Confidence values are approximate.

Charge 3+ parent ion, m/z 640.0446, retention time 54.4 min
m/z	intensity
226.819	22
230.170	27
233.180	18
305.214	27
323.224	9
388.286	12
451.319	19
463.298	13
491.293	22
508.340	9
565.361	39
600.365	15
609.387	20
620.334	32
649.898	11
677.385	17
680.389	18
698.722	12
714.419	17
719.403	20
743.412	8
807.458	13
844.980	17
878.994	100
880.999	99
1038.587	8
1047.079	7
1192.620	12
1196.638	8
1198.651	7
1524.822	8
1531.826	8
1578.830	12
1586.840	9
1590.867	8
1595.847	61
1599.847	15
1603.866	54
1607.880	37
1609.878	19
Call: (tmtpro)-WEVSK(tmtpro)DNK(tmtpro)
Chance of being right: 99%
Mass error: -1.1 ppm | Share of listed intensity explained: 28% | Backbone bonds with an ion: 6 of 7 | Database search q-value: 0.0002 | Protein match: ABC-type Dipeptide transport protein, periplasmic (dppA, Q6MQU9)
Ions assigned:
226.819	22	unknown
230.170	27	unknown
233.180	18	unknown
305.214	27	cleaved tag
323.224	9	unknown
388.286	12	unknown
451.319	19	y1
463.298	13	a1
491.293	22	b1
508.340	9	unknown
565.361	39	y2
600.365	15	y5++
609.387	20	unknown
620.334	32	b2
649.898	11	y6++
677.385	17	b6++
680.389	18	y3
698.722	12	unknown
714.419	17	y7++
719.403	20	b3
743.412	8	unknown
807.458	13	unknown
844.980	17	unknown
878.994	100	unknown
880.999	99	unknown
1038.587	8	unknown
1047.079	7	unknown
1192.620	12	unknown
1196.638	8	unknown
1198.651	7	unknown
1524.822	8	unknown
1531.826	8	unknown
1578.830	12	unknown
1586.840	9	unknown
1590.867	8	unknown
1595.847	61	unknown
1599.847	15	unknown
1603.866	54	unknown
1607.880	37	unknown
1609.878	19	unknown

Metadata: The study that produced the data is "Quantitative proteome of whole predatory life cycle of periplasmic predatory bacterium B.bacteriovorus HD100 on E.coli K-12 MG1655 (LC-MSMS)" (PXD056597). This one is from Bdellovibrio bacteriovorus HD100. Conditions of this sample: strain: HD100 and K-12 MG1655; material: cell pellet; genotype: wild type; medium: Ca/HEPES buffer. For digestion, trypsin was used. Instrument of acquisition: Orbitrap Fusion Lumos.